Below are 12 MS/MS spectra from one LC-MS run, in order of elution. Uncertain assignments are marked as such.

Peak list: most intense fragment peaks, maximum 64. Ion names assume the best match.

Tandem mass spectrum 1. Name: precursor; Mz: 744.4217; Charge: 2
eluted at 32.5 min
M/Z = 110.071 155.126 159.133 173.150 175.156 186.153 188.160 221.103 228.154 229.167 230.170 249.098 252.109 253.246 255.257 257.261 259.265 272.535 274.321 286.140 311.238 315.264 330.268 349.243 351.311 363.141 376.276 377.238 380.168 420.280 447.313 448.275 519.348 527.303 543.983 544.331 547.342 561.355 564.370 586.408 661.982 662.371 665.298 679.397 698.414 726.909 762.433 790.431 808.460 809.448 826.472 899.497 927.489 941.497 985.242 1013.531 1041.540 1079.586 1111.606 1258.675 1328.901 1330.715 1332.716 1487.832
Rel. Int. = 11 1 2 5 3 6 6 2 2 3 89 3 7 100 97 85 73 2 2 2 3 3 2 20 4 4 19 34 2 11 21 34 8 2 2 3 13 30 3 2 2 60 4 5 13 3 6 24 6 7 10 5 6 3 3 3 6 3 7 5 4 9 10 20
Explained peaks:
y1 +K[TMT6plex]	376.276
y2 +A	447.313
y3 +N	561.355
y4 +H	698.414
y5 +Q	826.472
y6 +D	941.497
y8 +AV	1111.606
b1 +[TMT6plex]-F	377.238
b2 +A	448.275
b3 +V	547.342
b4 +D	662.371
b5 +Q	790.431
b6 +H	927.489
b7 +N	1041.540
y3-NH3	544.331
y5-NH3	809.448
a1	349.243
a2	420.280
a3	519.348
a5	762.433
a6	899.497
a7	1013.531
prec	1487.832
int(AVD)	286.140
int(QHN)	380.168
immonium H	110.071
intact tag	230.170
Plausible peptides:
1. [TMT6plex]-FAVDQHNAK[TMT6plex]	firm

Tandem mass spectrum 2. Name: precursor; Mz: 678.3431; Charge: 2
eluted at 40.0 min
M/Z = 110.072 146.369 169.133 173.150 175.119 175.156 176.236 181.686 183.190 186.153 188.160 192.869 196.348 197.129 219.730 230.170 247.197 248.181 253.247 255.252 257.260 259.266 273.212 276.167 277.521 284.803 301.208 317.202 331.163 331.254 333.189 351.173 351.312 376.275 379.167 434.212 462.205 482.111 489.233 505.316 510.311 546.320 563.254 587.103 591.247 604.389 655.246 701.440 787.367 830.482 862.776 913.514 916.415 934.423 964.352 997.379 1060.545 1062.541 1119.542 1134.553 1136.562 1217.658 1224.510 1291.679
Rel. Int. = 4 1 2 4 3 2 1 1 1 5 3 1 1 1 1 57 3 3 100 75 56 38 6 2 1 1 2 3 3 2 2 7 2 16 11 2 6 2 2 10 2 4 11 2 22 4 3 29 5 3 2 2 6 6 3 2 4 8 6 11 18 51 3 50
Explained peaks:
y1 +K[+229.1629]	376.275
y2 +E	505.316
y3 +V	604.389
y4 +P	701.440
y5 +E	830.482
b1 +[+229.1629]-C[+45.9877]	379.167
b3 +M[+15.9949]E	655.246
y6-CH4SO	913.514
b2-CH4SO	462.205
b3-CH4SO	591.247
b5-CH4SO	787.367
b6-CH4SO	916.415
a1	351.173
intact tag	230.170
Plausible peptides:
1. [+229.1629]-C[+45.9877]M[+15.9949]EPVEK[+229.1629]	good

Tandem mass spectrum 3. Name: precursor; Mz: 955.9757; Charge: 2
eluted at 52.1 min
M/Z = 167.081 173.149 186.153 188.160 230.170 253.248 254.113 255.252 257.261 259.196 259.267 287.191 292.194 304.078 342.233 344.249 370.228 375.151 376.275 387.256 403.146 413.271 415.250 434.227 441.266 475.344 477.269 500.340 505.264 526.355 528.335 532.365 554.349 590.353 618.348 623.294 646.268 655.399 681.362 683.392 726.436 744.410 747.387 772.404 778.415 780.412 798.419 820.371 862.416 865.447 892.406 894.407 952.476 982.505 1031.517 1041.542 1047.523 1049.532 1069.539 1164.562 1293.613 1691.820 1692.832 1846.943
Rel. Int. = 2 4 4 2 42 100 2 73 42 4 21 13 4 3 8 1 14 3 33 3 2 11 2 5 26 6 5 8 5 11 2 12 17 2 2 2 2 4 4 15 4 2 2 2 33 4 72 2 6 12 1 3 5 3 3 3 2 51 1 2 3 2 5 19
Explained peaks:
y1 +K[+229.1629]	376.275
y2 +V	475.344
y3 +G	532.365
y4 +C[+45.9877]	681.362
y5 +P	778.415
y6 +S	865.447
y7 +S	952.476
y8 +P	1049.532
y9 +D	1164.562
b1 +[+229.1629]-G	287.191
b2 +M[+15.9949]	434.227
b3 +A	505.264
b4 +I	618.348
b5 +E	747.387
b6 +D	862.416
y8-H2O	1031.517
b2-CH4SO	370.228
b3-CH4SO	441.266
b4-CH4SO	554.349
b5-CH4SO	683.392
b6-CH4SO	798.419
b8-CH4SO	982.505
b9-CH4SO	1069.539
a1	259.196
a3	477.269
a4	590.353
int(PC[+45.9877]G)	304.078
int(PC[+45.9877]GV)	403.146
intact tag	230.170
Plausible peptides:
1. [+229.1629]-GM[+15.9949]AIEDPSSPC[+45.9877]GVK[+229.1629]	good

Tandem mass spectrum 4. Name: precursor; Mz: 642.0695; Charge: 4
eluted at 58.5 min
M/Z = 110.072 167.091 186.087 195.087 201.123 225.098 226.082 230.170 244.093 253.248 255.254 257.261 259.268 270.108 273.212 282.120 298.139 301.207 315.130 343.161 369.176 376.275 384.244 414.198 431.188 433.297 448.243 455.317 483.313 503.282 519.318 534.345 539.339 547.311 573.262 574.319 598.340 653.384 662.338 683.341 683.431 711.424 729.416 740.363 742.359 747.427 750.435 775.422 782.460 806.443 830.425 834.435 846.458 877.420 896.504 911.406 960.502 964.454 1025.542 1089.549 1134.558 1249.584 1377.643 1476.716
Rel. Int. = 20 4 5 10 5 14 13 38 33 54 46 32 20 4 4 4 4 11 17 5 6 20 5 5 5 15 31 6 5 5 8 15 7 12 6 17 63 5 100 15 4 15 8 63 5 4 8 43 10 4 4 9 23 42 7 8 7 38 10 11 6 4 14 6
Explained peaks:
y1 +K[+229.1629]	376.275
y2 +G	433.297
y3 +T	534.345
y4 +C[+45.9877]	683.341
y5 +G	740.363
y6 +H	877.420
y7 +S	964.454
y9 +AV	1134.558
y10 +D	1249.584
y12 +GA	1377.643
y13 +V	1476.716
b1 +[+229.1629]-A	301.207
b2 +M[+15.9949]	448.243
b3 +V	547.311
b4 +D	662.338
b5 +L	775.422
b6 +A	846.458
b7 +N	960.502
b8 +E	1089.549
b2-CH4SO	384.244
b3-CH4SO	483.313
b4-CH4SO	598.340
b5-CH4SO	711.424
b6-CH4SO	782.460
b7-CH4SO	896.504
b8-CH4SO	1025.542
a1	273.212
a3	519.318
a5	747.427
int(AN)	186.087
int(HG)	195.087
int(SH)	225.098
int(NE-H2O)	226.082
int(NE)	244.093
int(SHG)	282.120
int(ANE)	315.130
int(NEV)	343.161
int(DLAN)	414.198
immonium H	110.072
intact tag	230.170
Plausible peptides:
1. [+229.1629]-AM[+15.9949]VDLANEVGADAVSHGC[+45.9877]TGK[+229.1629]	good

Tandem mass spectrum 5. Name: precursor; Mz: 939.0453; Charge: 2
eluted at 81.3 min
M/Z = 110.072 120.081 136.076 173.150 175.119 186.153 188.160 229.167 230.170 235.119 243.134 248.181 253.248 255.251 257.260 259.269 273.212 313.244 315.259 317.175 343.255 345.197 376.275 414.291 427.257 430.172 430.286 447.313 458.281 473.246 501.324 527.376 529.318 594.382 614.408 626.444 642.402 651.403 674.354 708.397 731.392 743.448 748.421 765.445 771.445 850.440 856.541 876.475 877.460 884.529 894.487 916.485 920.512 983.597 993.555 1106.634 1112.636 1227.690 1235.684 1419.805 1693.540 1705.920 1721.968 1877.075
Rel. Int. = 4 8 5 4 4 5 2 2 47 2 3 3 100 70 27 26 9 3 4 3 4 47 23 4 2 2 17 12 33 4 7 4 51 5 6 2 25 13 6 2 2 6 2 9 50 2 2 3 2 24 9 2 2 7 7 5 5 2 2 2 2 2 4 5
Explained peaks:
y1 +K[TMT6plex]	376.275
y2 +A	447.313
y3 +F	594.382
y4 +G	651.403
y5 +N	765.445
y6 +E	894.487
y7 +V	993.555
y8 +L	1106.634
y9 +E	1235.684
y11 +AL	1419.805
b1 +[TMT6plex]-D	345.197
b2 +L	458.281
b3 +A	529.318
b4 +L	642.402
b5 +E	771.445
b6 +L	884.529
b7 +V	983.597
b8 +E	1112.636
y5-NH3	748.421
y6-H2O	876.475
y6-NH3	877.460
a2	430.286
a3	501.324
a4	614.408
a5	743.448
prec	1877.075
int(LE)	243.134
int(LALE)	427.257
immonium F	120.081
intact tag	230.170
Plausible peptides:
1. [TMT6plex]-DLALELVENGFAK[TMT6plex]	firm

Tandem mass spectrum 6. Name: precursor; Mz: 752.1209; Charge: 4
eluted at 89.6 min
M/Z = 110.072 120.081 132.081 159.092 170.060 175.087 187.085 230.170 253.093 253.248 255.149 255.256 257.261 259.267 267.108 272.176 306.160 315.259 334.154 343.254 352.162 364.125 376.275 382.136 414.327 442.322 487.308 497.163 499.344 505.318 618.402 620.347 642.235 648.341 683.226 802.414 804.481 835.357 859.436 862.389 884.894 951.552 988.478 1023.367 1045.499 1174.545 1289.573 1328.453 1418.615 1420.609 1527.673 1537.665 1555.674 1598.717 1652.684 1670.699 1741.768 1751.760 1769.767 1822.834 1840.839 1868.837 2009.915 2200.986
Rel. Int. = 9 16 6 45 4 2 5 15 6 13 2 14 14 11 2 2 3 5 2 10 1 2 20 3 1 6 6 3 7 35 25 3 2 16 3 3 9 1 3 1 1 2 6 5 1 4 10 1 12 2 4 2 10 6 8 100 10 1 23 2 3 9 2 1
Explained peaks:
y1 +K[+229.1629]	376.275
y2 +E	505.318
y3 +L	618.402
y4 +W	804.481
y5 +F	951.552
b1 +[+229.1629]-I	343.254
b2 +V	442.322
b3 +G	499.344
b4 +C[+45.9877]	648.341
b6 +PG	802.414
b7 +G	859.436
b8 +E	988.478
b9 +G	1045.499
b10 +E	1174.545
b11 +D	1289.573
b12 +E	1418.615
b13 +H	1555.674
b14 +D	1670.699
b15 +V	1769.767
b16 +V	1868.837
y2-H2O	487.308
b13-H2O	1537.665
b14-H2O	1652.684
b15-H2O	1751.760
a1	315.259
a2	414.327
a4	620.347
a13	1527.673
a15	1741.768
a16	1840.839
int(HD)	253.093
int(EH)	267.108
int(WF-CO)	306.160
int(WF)	334.154
int(HDV)	352.162
int(DEH-H2O)	364.125
int(DEH)	382.136
int(DEHD)	497.163
immonium H	110.072
immonium F	120.081
immonium W	159.092
intact tag	230.170
Plausible peptides:
1. [+229.1629]-IVGC[+45.9877]PGGEGEDEHDVVWFWLEK[+229.1629]	good

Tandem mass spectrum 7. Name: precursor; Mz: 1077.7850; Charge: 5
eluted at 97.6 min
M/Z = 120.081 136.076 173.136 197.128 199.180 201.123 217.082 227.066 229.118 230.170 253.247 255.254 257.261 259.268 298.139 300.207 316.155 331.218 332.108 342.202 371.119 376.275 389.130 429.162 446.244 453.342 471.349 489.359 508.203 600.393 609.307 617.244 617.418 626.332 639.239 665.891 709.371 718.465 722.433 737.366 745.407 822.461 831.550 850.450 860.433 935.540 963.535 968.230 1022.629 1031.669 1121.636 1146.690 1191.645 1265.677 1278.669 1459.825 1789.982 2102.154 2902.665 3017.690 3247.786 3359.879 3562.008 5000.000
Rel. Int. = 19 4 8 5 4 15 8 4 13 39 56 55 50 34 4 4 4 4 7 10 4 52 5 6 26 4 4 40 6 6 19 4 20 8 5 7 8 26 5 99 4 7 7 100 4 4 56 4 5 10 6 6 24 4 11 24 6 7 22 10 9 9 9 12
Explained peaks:
y1 +K[TMT6plex]	376.275
y2 +I	489.359
y3 +Q	617.418
y4 +T	718.465
y5 +L	831.550
y7 +SL	1031.669
y8 +D	1146.690
y11 +PTD	1459.825
y20	2902.665
y20(3+)	968.230
y24	3359.879
b1 +[TMT6plex]-T	331.218
b2 +D	446.244
b3 +Y	609.307
b4 +Q	737.366
b5 +L	850.450
b6 +I	963.535
b8 +DI	1191.645
b9 +S	1278.669
y2-H2O	471.349
y3-NH3	600.393
a4	709.371
a5	822.461
a6	935.540
int(IS)	201.123
int(SE)	217.082
int(ID)	229.118
int(SED)	332.108
int(LID)	342.202
int(SEDG)	389.130
int(PTDD)	429.162
immonium F	120.081
immonium Y	136.076
intact tag	230.170
Plausible peptides:
1. [TMT6plex]-TDYQLIDISEDGFVSLLTENGNTK[TMT6plex]DDLK[TMT6plex]LPTDDSLLTQIK[TMT6plex]	good

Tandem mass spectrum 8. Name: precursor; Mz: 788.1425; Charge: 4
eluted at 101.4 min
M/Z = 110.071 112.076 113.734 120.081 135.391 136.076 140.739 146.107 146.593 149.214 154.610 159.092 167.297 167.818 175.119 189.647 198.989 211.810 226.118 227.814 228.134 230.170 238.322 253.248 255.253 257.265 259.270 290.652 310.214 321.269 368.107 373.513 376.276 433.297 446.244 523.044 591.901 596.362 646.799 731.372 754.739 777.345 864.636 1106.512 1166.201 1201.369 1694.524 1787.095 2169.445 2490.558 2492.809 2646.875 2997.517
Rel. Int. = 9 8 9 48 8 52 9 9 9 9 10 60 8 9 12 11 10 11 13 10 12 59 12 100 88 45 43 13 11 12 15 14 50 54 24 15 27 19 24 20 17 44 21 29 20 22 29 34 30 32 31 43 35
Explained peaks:
y1 +K[TMT6plex]	376.276
y2 +G	433.297
y3 +Y	596.362
b2 +[TMT6plex]-TD	446.244
b5 +DTD	777.345
b8 +TVE	1106.512
immonium Y	136.076
immonium W	159.092
intact tag	230.170
Plausible peptides:
1. [TMT6plex]-TDDTDTVEWYNIWLETLDNYGK[TMT6plex]	good

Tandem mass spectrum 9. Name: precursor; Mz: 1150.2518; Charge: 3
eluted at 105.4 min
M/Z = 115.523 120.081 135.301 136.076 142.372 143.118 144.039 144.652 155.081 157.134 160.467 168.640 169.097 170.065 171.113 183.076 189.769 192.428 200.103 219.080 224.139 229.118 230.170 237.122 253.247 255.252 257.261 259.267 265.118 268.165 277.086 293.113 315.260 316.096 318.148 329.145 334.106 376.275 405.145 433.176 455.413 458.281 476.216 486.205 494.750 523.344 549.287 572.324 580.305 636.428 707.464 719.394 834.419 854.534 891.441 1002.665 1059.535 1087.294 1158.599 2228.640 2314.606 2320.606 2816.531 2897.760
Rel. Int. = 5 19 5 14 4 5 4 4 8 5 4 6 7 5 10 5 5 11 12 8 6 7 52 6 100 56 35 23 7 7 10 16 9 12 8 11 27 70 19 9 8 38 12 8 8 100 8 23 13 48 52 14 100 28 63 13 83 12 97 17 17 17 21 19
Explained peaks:
y1 +K[TMT6plex]	376.275
y2 +F	523.344
y3 +I	636.428
y4 +A	707.464
y5 +F	854.534
b2 +[TMT6plex]-LD	458.281
b3 +N	572.324
b4 +F	719.394
b5 +D	834.419
b6 +G	891.441
b8 +PA	1059.535
b9 +V	1158.599
a1	315.260
int(AV-CO)	143.118
int(GP)	155.081
int(PA)	169.097
int(AV)	171.113
int(AQ)	200.103
int(M[Oxidation]A)	219.080
int(VE)	229.118
int(YE-CO)	265.118
int(PAV)	268.165
int(EM[Oxidation])	277.086
int(YE)	293.113
int(GEM[Oxidation]-H2O)	316.096
int(M[Oxidation]AV)	318.148
int(EAQ)	329.145
int(GEM[Oxidation])	334.106
int(GEM[Oxidation]A)	405.145
int(VGEM[Oxidation])	433.176
immonium F	120.081
immonium Y	136.076
intact tag	230.170
Plausible peptides:
1. [TMT6plex]-LDNFDGPAVGEM[Oxidation]AVEAQLYEEAFAIFK[TMT6plex]	good

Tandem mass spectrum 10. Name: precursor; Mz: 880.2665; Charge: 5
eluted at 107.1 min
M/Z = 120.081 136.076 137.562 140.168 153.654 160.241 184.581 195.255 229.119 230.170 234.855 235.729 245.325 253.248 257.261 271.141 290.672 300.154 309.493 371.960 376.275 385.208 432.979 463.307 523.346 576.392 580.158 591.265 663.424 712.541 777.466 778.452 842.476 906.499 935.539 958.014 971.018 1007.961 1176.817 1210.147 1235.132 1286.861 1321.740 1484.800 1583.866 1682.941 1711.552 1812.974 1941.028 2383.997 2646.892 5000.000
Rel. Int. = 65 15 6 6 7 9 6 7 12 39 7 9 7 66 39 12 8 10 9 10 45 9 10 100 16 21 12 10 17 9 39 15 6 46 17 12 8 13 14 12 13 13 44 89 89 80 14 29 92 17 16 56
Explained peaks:
y1 +K[TMT6plex]	376.275
y2 +S	463.307
y3 +I	576.392
y4 +S	663.424
y6 +GG	777.466
y8 +SA	935.539
b7	1321.740
b8 +Y	1484.800
b9 +V	1583.866
b10 +V	1682.941
b11(2+) +E	906.499
b12 +E	1941.028
b12(2+)	971.018
int(VE)	229.119
int(NGV)	271.141
int(DIA)	300.154
int(GVDI)	385.208
immonium F	120.081
immonium Y	136.076
intact tag	230.170
Plausible peptides:
1. [TMT6plex]-LTFEDK[TMT6plex]EYVVEELTEDSFNGVDIALFSAGGSISK[TMT6plex]	good

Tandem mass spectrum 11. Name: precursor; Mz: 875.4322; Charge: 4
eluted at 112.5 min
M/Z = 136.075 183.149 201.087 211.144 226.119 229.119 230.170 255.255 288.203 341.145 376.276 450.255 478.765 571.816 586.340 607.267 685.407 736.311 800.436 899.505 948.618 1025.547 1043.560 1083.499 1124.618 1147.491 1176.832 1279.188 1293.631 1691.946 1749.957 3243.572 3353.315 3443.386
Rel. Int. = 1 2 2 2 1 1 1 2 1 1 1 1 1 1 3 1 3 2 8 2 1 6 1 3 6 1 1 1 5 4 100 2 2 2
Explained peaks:
y9	1147.491
b3 +[+229.1629]-DQI	586.340
b4 +V	685.407
b5 +D	800.436
b6 +V	899.505
b8 +GS	1043.560
y5-CH4SO	607.267
y6-CH4SO	736.311
y9-CH4SO	1083.499
y11-CH4SO	1293.631
b8-H2O	1025.547
b9-H2O	1124.618
immonium Y	136.075
intact tag	230.170
Plausible peptides:
1. [+229.1629]-DQIVDVGSVVEAVSAEAGDAPLYAIESLC[+45.9877]M[+15.9949]R	tentative

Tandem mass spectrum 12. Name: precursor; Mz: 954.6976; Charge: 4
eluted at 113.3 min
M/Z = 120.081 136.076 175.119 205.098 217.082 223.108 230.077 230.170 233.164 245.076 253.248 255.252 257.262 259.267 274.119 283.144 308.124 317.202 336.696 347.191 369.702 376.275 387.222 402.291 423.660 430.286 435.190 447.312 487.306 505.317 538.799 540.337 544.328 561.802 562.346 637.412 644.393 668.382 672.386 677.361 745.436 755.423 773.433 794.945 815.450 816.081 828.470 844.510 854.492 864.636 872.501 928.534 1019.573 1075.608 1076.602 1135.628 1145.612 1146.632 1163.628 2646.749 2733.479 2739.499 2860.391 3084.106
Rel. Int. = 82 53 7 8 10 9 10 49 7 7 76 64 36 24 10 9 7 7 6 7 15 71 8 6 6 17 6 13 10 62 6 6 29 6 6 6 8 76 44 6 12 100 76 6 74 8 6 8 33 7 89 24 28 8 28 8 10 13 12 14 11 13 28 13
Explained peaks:
y1 +K[+229.1629]	376.275
y2 +E	505.317
y3 +Y	668.382
y4 +F	815.450
y5 +I	928.534
y6 +F	1075.608
y7 +A	1146.632
b1 +[+229.1629]-S	317.202
b2 +L	430.286
b3 +N	544.328
b4 +Q	672.386
b5 +T	773.433
b6 +V	872.501
b7 +F	1019.573
b8 +G	1076.602
b9 +S	1163.628
y2-H2O	487.306
b5-H2O	755.423
b6-H2O	854.492
b9-H2O	1145.612
a2	402.291
a4	644.393
a5	745.436
a6	844.510
a9	1135.628
int(FG)	205.098
int(DT)	217.082
int(DN)	230.077
int(DE)	245.076
int(GSY)	308.124
int(YGVD)	435.190
immonium F	120.081
immonium Y	136.076
intact tag	230.170
Plausible peptides:
1. [+229.1629]-SLNQTVFGSYGVDC[+45.9877]SFDTDNDEAFIFYEK[+229.1629]	good

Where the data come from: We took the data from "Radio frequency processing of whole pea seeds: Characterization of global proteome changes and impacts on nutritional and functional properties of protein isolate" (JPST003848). Organism: Lathyrus oleraceus subsp. oleraceus. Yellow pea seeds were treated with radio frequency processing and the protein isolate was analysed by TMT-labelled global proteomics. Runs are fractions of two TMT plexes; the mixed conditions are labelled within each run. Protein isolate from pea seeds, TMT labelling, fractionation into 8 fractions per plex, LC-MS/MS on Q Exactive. The sample: material: seed protein isolate. Digested with trypsin. Analysis was carried out on Q Exactive.